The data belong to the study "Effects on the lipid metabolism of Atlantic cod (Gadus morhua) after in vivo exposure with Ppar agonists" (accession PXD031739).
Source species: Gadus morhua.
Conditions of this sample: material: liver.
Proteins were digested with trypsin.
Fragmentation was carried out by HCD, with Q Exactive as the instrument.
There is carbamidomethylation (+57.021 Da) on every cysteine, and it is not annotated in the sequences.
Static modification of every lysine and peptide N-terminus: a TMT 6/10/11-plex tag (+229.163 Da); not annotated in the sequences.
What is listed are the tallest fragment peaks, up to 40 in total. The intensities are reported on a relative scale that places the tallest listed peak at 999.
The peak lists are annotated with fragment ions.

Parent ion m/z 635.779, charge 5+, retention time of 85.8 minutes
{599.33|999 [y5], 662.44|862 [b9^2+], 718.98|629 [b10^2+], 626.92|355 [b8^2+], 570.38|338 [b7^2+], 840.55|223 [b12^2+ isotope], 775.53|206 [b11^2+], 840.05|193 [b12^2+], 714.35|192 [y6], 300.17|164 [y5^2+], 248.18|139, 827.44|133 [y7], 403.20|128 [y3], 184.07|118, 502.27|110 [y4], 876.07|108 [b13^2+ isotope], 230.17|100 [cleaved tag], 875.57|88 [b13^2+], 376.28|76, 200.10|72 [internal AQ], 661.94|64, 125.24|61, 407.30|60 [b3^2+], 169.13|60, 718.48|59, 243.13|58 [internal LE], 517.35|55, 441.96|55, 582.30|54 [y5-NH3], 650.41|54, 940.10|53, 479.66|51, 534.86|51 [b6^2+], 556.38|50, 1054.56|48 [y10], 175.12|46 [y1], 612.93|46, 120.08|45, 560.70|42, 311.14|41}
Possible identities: {"LLKPGTALALLEAQAATGGILDPVNNR": "secure, 99%"}
Mods: only the fixed ones; Calculated monoisotopic mass: 3173.8542 Da; Backbone bonds with an ion: 16 of 26; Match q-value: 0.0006; Protein: Epiplakin (A0A8C5CCK4); Species: Gadus morhua